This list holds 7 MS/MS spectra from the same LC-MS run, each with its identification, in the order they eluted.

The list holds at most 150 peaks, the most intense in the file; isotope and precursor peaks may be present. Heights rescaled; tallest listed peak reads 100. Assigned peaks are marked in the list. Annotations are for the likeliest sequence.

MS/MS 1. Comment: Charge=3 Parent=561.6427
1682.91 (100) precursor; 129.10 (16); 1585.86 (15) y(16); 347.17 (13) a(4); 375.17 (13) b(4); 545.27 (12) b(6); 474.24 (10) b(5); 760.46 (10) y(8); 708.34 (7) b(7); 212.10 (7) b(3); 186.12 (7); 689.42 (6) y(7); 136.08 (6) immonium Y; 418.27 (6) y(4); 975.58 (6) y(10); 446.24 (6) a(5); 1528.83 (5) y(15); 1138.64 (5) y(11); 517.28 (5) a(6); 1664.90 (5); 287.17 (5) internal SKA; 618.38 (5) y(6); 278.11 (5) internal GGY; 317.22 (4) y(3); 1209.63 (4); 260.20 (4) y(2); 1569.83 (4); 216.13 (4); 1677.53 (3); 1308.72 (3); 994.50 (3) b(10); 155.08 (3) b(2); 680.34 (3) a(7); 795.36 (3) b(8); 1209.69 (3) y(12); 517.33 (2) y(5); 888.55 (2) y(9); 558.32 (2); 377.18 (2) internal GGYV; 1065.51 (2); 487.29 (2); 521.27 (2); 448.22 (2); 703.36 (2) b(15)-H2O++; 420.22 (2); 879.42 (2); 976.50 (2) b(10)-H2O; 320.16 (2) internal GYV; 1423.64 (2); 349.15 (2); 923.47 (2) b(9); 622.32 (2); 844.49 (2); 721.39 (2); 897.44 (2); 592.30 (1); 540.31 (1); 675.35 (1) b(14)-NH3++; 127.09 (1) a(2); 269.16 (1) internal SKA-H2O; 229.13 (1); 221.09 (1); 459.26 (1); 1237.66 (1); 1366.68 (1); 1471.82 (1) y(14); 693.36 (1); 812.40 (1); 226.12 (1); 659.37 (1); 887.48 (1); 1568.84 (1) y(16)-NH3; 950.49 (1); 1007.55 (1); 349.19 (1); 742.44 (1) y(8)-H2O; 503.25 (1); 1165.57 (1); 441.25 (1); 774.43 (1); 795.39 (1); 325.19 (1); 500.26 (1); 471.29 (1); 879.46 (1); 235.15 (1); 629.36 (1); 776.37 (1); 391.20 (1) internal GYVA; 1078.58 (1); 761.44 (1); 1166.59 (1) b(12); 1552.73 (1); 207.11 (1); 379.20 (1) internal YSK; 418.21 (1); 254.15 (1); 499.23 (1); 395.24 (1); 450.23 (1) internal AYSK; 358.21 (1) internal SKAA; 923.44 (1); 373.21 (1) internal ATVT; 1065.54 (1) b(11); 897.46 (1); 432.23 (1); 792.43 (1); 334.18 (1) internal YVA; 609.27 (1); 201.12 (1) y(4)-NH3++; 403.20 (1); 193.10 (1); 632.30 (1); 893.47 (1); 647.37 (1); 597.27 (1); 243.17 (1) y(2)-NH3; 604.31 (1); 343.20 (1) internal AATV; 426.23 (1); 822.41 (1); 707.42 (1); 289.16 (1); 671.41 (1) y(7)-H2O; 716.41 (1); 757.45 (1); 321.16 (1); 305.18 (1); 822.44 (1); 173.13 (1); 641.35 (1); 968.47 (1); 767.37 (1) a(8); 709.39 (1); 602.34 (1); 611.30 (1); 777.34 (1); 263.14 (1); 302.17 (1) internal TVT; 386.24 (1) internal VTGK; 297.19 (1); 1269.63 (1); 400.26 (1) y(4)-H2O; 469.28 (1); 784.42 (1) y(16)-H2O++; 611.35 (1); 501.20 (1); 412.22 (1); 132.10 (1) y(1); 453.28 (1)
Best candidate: PGGYVAYSKAATVTGKL - 99%
Matched intensity: 69%; Backbone bonds with an ion: 16 of 16; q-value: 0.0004; Neutral mass: 1681.906 Da

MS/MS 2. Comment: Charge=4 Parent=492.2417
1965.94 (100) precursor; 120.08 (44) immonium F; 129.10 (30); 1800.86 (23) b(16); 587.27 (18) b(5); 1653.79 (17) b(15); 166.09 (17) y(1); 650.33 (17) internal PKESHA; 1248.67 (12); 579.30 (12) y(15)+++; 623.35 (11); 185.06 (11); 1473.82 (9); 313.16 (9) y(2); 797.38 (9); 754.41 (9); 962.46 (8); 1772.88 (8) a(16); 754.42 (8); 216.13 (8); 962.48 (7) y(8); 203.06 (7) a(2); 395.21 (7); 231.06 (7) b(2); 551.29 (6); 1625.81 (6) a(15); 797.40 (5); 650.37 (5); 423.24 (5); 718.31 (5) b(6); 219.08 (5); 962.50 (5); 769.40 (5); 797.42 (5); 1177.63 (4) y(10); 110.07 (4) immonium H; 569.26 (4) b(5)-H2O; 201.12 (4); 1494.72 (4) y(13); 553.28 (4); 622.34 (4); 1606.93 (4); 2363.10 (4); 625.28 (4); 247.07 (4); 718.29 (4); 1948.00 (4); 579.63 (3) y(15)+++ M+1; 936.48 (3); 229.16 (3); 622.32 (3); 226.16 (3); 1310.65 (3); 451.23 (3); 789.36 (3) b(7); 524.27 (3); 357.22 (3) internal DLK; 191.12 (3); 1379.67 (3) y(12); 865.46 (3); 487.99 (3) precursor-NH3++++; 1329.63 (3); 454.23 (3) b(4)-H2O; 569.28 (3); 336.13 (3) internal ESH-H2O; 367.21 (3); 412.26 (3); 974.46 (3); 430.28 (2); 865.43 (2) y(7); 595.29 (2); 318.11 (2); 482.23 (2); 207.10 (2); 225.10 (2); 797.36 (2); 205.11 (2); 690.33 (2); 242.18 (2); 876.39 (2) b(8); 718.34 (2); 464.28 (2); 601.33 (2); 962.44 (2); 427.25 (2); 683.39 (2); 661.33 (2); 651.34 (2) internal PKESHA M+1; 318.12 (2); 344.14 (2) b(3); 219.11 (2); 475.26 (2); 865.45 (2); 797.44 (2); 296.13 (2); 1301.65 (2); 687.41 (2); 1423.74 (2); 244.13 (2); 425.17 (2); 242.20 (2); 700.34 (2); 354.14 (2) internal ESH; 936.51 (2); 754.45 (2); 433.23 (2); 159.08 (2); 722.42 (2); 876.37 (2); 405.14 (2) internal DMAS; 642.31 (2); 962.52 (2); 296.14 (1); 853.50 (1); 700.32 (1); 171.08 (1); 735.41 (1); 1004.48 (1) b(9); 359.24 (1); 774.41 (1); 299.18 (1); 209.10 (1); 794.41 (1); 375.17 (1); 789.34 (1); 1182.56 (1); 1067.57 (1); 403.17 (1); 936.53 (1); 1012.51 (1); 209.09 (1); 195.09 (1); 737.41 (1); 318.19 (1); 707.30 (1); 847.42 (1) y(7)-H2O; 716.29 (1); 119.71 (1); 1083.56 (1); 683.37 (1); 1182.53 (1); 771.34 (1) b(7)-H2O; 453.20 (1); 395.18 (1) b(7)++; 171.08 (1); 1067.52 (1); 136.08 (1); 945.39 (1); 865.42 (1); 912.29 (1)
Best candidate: DDLKDMASKPKESHAFF - 99%
Matched intensity: 50%; Backbone bonds with an ion: 11 of 16; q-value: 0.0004; Neutral mass: 1964.938 Da

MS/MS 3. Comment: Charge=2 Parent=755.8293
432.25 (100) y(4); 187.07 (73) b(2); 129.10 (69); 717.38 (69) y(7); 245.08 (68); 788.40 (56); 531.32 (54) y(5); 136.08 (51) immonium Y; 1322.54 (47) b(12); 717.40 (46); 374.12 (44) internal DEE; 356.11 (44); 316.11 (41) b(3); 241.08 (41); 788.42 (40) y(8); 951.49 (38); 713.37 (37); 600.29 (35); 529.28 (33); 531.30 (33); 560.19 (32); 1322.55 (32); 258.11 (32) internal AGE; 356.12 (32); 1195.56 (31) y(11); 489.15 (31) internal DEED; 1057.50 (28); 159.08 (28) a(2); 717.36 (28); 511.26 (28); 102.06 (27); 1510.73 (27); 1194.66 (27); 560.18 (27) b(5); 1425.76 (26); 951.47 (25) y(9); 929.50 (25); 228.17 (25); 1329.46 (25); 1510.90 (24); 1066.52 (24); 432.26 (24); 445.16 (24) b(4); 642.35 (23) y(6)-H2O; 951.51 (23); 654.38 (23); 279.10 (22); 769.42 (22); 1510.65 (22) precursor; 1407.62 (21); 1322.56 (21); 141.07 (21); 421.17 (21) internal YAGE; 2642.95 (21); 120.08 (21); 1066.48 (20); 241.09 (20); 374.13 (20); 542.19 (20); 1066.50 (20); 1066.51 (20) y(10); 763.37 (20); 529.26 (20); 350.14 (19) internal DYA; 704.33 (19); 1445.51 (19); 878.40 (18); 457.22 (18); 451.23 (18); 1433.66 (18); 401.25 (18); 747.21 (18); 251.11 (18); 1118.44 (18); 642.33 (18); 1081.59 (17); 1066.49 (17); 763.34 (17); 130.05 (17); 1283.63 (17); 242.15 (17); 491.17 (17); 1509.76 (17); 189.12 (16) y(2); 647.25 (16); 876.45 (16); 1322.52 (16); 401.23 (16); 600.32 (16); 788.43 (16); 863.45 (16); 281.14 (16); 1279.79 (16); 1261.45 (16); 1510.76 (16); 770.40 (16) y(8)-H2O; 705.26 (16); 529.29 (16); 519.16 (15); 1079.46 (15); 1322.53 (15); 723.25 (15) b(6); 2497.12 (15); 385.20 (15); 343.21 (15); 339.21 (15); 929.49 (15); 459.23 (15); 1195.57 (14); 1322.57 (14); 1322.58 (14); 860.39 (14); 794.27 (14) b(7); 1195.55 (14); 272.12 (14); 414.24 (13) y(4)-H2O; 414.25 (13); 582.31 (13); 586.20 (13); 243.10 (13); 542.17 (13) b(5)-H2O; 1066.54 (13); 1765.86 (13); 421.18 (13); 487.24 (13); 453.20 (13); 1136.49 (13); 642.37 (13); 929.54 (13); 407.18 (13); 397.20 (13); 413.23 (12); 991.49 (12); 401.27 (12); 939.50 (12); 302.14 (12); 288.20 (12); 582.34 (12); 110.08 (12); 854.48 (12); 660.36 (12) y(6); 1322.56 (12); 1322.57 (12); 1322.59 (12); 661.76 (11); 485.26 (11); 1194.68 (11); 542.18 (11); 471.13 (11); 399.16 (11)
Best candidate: ADEEDYAGEVKDLG - 99%
Matched intensity: 28%; Backbone bonds with an ion: 10 of 13; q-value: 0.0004; Neutral mass: 1509.644 Da

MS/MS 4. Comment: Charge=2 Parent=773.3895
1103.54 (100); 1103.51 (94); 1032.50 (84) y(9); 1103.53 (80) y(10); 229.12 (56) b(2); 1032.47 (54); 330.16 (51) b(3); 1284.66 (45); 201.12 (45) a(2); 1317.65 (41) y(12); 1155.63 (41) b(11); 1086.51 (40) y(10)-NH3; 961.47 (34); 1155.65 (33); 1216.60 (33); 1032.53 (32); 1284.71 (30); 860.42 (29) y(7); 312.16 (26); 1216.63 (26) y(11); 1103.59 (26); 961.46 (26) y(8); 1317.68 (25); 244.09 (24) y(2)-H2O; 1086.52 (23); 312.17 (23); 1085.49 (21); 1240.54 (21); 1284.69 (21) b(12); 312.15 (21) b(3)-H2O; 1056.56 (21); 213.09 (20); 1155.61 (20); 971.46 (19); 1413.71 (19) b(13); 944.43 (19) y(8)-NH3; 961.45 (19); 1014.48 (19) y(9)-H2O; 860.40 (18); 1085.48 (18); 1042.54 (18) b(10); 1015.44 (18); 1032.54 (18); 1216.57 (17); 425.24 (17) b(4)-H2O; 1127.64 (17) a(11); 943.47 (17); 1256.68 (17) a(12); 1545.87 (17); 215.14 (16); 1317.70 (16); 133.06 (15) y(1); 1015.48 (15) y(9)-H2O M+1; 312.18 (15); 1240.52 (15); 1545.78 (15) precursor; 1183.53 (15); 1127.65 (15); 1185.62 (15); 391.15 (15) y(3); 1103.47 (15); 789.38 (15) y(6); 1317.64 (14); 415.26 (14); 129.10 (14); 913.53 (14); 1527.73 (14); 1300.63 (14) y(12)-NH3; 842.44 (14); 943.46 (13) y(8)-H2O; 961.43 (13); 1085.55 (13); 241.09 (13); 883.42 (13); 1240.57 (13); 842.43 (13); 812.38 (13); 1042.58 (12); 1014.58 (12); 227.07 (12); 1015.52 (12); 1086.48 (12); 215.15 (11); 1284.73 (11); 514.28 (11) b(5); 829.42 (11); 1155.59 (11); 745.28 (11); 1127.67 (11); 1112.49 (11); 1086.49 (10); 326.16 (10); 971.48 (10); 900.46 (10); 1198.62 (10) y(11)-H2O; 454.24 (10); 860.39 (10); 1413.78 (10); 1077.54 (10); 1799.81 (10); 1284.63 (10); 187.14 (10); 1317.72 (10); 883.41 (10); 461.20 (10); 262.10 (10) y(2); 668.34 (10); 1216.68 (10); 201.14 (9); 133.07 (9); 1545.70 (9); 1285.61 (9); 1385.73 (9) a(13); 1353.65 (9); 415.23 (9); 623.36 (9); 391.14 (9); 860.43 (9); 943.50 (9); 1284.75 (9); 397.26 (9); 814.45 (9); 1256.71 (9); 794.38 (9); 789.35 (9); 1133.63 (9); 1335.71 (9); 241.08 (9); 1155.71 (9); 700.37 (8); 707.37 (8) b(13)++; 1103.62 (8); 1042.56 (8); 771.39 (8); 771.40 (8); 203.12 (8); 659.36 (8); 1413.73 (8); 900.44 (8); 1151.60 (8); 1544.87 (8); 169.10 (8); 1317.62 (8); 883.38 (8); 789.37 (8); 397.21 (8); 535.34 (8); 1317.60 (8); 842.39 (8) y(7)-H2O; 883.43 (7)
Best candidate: VETIAATAREIEEN - 99%
Matched intensity: 33%; Backbone bonds with an ion: 11 of 13; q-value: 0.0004; Neutral mass: 1544.764 Da

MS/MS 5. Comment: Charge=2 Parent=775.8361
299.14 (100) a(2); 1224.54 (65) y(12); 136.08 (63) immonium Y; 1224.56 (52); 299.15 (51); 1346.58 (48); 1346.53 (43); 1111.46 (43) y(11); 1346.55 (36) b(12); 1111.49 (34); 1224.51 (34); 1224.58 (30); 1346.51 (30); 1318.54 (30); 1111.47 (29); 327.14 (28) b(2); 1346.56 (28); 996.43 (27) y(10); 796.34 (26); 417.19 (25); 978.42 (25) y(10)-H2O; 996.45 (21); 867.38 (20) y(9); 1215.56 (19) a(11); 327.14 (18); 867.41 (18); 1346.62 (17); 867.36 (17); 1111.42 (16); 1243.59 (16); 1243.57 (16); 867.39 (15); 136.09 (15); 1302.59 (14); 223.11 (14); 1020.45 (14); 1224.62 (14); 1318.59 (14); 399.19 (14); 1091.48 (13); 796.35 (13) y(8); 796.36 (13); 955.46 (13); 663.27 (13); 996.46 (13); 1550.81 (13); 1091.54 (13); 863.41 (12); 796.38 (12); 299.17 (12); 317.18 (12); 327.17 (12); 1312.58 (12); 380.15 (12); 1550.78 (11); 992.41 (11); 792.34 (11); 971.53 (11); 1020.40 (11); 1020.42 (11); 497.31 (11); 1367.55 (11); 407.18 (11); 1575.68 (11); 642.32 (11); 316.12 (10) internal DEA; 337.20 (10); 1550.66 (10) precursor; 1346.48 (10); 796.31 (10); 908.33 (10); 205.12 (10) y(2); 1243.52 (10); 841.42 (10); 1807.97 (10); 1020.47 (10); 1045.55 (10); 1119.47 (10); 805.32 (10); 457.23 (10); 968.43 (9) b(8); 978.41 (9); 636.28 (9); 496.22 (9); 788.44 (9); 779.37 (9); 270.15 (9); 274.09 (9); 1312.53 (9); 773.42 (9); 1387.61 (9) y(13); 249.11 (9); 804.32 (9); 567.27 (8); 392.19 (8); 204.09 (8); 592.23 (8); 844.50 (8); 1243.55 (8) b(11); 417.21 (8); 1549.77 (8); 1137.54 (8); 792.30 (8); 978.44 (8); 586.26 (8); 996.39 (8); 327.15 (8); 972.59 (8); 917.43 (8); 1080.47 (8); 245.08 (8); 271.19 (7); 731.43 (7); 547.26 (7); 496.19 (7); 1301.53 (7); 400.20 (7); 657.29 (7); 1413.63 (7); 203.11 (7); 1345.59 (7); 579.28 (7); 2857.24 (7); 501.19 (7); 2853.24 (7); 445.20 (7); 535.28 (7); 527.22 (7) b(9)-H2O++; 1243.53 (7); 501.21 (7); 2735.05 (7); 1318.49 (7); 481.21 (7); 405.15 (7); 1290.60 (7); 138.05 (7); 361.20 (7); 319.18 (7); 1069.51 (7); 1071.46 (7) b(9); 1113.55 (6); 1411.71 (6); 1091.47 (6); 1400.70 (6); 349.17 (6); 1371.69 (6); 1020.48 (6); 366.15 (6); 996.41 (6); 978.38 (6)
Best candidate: YYLDEAGRCTACVS - 99%
Matched intensity: 24%; Backbone bonds with an ion: 10 of 13; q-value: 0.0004; Neutral mass: 1549.658 Da

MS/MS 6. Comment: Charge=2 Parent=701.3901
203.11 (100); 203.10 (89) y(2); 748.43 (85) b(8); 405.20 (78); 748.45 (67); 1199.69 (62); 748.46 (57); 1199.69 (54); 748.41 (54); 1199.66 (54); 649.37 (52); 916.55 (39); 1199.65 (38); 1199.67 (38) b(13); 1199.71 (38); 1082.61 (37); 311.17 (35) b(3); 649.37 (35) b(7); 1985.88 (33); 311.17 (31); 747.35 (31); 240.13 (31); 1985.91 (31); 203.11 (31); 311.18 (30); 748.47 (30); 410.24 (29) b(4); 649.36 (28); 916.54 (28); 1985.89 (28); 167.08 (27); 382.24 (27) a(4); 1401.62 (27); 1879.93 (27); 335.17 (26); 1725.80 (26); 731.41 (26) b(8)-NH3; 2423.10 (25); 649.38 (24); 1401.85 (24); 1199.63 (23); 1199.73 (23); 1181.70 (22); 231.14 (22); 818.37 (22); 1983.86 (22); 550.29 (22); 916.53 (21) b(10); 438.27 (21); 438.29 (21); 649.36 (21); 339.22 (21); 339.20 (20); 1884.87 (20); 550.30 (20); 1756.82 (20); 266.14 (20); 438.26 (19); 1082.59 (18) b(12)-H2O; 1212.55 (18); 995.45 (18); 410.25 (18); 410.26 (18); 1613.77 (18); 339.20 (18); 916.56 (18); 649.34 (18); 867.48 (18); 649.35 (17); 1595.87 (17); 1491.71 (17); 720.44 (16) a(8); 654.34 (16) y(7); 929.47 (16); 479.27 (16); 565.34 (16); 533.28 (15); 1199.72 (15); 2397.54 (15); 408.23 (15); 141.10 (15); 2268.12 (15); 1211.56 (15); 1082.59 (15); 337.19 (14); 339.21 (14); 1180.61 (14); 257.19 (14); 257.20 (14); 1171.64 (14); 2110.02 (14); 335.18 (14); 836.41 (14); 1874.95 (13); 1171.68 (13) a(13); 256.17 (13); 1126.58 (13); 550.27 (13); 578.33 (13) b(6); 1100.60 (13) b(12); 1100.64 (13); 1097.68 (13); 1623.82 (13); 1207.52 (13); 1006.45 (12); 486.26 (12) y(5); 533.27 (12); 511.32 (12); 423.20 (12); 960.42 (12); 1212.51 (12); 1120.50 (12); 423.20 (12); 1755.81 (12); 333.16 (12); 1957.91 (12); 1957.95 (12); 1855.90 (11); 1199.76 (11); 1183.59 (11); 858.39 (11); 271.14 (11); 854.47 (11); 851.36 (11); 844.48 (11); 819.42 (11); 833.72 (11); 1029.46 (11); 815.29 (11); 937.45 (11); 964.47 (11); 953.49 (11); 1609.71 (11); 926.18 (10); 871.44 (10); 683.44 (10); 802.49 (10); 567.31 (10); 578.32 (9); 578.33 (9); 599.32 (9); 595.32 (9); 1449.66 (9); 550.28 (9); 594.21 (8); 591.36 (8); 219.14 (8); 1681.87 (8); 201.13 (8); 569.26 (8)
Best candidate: VPNVPAAVPAPSVPS - 99%
Matched intensity: 15%; Backbone bonds with an ion: 8 of 14; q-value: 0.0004; Neutral mass: 1400.766 Da

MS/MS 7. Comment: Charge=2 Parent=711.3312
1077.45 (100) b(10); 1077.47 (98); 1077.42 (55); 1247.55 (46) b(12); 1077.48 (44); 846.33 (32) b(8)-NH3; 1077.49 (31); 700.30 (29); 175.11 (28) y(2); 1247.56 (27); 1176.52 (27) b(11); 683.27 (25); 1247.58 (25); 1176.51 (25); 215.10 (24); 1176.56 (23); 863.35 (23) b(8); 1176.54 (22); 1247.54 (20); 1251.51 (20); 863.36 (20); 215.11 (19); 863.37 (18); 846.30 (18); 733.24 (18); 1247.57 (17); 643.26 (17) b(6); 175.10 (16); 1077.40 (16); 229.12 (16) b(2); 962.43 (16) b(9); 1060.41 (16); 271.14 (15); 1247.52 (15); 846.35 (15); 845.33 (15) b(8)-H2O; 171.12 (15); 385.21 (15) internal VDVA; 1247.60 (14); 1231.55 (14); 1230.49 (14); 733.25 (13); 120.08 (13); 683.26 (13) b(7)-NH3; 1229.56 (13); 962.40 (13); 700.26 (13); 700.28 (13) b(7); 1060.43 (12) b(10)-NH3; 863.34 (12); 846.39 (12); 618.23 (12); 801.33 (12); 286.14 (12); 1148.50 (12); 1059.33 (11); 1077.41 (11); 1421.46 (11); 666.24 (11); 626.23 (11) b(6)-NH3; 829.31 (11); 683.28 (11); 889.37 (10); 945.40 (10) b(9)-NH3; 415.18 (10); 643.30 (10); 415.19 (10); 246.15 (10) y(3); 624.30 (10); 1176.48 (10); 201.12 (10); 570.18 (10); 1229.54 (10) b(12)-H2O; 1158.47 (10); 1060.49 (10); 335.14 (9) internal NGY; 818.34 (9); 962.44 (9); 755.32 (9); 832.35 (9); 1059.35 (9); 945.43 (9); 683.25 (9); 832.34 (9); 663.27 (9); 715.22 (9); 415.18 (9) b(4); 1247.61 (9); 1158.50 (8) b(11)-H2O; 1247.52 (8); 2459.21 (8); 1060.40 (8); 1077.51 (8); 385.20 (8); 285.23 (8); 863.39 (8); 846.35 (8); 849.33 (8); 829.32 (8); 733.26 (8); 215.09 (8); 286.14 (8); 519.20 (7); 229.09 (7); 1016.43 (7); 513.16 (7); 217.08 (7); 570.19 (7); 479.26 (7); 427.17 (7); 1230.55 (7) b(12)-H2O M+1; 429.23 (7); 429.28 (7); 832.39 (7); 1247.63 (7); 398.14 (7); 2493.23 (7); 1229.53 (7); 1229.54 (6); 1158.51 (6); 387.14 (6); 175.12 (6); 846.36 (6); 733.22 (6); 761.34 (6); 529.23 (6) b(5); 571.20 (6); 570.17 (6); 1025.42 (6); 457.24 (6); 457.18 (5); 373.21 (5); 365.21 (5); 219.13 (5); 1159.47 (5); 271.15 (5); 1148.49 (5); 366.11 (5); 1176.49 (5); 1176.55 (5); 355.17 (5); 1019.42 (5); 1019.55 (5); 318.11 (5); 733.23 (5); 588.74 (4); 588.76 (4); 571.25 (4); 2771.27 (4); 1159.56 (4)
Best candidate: IDADNNGYVDVAVG - 99%
Matched intensity: 23%; Backbone bonds with an ion: 10 of 13; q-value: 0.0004; Neutral mass: 1420.648 Da

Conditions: Origin (species): Homo sapiens. Experimental condition: run type: fraction series; strain: IHW09090; material: HLA-homozygous B lymphoblastoid cells; medium: RPMI with 15% fetal bovine serum and sodium pyruvate; extract: HLA-DQ-bound peptides (SPVL3 antibody affinity eluate); fraction: RP-HPLC fraction 20. No protease was added before measurement. Data acquired on TripleTOF 5600.